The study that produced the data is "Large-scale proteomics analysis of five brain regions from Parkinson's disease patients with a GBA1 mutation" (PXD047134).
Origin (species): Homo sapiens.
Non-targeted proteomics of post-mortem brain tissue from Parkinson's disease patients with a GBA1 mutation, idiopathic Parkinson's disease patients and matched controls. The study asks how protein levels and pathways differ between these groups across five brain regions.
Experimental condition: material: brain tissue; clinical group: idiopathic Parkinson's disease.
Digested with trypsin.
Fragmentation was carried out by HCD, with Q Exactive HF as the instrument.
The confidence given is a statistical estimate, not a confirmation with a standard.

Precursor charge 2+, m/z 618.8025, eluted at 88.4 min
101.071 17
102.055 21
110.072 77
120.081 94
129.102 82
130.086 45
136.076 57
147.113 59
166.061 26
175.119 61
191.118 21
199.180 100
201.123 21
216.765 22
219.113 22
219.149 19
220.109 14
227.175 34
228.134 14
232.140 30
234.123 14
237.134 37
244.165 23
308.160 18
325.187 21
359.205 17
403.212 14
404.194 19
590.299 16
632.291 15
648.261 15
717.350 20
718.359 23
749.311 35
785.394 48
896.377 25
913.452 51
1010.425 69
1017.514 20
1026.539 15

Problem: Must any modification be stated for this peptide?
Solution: Yes, it bears carbamidomethylation on C8.

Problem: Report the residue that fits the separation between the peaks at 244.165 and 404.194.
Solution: Subtraction gives 160.029, which matches the residue mass of cysteine (C) with carbamidomethylation (160.031).

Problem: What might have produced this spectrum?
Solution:
1. LINFTEDC(+57.02)PK 99%

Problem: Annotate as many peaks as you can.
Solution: y1 = 147.113, y2 = 244.165, y3 = 404.194, y5 = 648.261, y6 = 749.311, y7 = 896.377, y8 = 1010.425, b2 = 227.175, y1-H2O = 129.102, y1-NH3 = 130.086, a2 = 199.180, Imm-E = 102.055, Imm-F = 120.081

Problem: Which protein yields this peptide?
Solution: Importin-5 (IPO5, O00410), residues 466 to 475.

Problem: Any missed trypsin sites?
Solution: No.

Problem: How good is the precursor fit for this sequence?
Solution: Taking 618.8001 as the calculated m/z, the error equals +3.9 ppm.